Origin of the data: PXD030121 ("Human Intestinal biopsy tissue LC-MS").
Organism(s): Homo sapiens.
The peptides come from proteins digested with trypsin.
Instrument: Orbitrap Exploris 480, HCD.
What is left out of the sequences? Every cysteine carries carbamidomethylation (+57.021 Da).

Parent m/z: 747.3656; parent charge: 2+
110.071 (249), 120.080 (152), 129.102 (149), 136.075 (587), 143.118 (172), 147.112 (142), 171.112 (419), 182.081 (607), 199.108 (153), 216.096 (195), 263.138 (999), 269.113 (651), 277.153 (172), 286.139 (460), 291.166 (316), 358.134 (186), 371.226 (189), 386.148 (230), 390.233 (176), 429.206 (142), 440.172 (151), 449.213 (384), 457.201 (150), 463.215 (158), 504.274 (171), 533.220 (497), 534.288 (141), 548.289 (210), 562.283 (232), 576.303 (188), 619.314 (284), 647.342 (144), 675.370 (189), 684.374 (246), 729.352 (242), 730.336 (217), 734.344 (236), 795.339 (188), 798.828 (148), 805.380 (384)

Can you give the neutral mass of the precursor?
1492.717 Da, i.e. (m/z − 1.00728) × 2.

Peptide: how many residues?
Residue count: 13.

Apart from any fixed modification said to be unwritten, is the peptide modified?
Modifications to report: none.

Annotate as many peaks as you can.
[(182.081, "y1 +Y"), (269.113, "y2 +S"), (533.220, "y4 +YT"), (171.112, "b2 +VA"), (286.139, "b3 +D"), (562.283, "b5 +IY"), (675.370, "b6 +L"), (143.118, "a2"), (534.288, "a5"), (463.215, "ADIY internal"), (136.075, "imm(Y)")]

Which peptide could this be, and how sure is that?
VADIYLASQYTSY
Match probability: 90%
Competing matches: none close

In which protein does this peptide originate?
Phospholipase B-like 1 (PLBD1, Q6P4A8), residues 494 to 506.